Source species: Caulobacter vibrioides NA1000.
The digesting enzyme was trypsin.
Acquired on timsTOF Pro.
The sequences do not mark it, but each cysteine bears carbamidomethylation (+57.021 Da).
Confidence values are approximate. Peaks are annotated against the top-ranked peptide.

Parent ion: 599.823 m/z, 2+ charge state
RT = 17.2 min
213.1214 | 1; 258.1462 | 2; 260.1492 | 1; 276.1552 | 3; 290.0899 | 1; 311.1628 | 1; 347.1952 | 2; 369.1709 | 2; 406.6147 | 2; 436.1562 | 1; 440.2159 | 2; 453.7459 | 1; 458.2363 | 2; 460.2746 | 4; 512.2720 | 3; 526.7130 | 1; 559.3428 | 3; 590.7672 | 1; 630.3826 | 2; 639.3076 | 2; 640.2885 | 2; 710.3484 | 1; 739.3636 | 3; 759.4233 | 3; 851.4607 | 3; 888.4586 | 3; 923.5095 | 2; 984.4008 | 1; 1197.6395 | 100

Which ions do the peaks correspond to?
258.15 [y2-H2O], 276.16 [y2], 347.20 [y3], 440.22 [b4], 460.27 [y4], 559.34 [y5], 630.38 [y6], 640.29 [b6], 739.36 [b7], 759.42 [y7], 888.46 [y8]

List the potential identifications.
[-17.0265]-QAKEEAVLAEK [fairly high]

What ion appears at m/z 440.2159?
m/z 440.2159 = b4; the first 4 residues (QAKE), charge 1+.

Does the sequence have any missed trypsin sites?
1 left uncut: after K3.

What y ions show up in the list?
y2, y3, y4, y5, y6, y7 and y8.